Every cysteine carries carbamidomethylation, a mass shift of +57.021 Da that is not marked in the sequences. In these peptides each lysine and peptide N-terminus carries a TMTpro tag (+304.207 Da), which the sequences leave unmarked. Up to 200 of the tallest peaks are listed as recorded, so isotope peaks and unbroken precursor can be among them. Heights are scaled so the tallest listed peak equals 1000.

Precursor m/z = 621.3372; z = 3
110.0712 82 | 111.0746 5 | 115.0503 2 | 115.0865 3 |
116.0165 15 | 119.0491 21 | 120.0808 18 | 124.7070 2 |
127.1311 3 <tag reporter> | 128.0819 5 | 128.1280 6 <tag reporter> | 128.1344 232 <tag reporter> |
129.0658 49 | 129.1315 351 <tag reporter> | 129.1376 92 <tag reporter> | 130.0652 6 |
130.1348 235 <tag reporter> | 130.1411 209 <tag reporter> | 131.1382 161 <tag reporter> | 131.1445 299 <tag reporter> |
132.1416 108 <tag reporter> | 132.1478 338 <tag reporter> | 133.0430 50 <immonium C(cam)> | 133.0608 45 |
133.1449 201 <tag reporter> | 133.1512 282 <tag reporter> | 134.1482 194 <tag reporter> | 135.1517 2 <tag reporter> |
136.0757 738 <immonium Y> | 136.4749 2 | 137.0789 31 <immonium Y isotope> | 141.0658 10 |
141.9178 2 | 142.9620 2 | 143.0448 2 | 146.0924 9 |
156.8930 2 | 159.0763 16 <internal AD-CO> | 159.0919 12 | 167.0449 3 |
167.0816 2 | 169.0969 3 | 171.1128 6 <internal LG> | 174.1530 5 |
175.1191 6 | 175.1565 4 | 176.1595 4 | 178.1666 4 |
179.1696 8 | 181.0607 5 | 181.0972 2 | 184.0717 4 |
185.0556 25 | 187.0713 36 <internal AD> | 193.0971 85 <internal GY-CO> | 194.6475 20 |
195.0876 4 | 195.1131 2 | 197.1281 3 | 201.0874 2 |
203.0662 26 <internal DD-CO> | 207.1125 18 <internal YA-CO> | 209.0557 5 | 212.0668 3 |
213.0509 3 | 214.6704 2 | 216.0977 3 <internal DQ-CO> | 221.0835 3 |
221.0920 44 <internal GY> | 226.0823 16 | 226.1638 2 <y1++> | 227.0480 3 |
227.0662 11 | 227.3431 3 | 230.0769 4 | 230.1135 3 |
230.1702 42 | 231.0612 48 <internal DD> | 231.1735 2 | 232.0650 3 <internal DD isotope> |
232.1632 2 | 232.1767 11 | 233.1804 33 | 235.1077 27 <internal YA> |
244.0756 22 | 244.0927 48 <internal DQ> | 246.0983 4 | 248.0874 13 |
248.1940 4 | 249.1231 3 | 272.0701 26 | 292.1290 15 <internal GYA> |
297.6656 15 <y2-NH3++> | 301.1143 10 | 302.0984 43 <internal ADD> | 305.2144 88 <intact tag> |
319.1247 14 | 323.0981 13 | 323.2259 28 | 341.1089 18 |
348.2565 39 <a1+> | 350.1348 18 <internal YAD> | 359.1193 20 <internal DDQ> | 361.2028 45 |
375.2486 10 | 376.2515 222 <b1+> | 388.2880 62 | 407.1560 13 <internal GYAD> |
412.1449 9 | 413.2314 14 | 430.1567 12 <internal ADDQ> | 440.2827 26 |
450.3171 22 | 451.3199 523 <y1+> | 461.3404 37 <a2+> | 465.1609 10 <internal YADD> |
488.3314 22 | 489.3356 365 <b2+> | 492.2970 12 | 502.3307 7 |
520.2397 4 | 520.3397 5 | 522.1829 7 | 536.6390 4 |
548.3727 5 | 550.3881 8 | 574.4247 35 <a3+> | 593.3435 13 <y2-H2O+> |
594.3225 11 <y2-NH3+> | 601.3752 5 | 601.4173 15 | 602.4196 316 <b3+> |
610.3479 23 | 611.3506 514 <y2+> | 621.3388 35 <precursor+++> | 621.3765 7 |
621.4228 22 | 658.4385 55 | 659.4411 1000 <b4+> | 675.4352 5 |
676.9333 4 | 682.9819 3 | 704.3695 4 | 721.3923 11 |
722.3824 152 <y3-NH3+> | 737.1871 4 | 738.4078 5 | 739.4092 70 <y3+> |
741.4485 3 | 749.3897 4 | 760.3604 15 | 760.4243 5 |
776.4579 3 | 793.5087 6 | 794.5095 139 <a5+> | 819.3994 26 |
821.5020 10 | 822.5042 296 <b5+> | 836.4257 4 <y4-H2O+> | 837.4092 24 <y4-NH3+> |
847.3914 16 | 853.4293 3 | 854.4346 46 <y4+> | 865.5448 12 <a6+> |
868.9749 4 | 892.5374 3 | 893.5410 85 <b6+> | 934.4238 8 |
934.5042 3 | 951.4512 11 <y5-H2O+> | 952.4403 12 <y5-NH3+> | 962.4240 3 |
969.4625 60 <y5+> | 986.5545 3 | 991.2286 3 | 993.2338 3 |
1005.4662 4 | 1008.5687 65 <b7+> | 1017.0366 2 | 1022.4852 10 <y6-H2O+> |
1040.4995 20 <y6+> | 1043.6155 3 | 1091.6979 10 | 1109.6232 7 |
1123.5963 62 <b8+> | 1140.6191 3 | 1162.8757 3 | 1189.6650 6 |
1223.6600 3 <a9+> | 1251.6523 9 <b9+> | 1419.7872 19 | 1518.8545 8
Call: ALLGYADDQCK
Match confidence: 99%
PTMs: only the fixed ones | Calculated monoisotopic mass: 1860.9901 Da | Precursor error: -0.2 ppm | Matched intensity: 86% | Bond coverage: 10 of 10 | Neutral mass: 1860.990 Da

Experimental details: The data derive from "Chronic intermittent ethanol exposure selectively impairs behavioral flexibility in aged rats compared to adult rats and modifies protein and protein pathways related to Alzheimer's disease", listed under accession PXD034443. Source species: Rattus norvegicus. Sample details: material: hippocampus; time: aged (70 weeks old at start); tmt mix: ethanol gavage and water gavage rats; fraction: 7. Peptides were generated by digestion with trypsin. Instrument used: Q Exactive HF.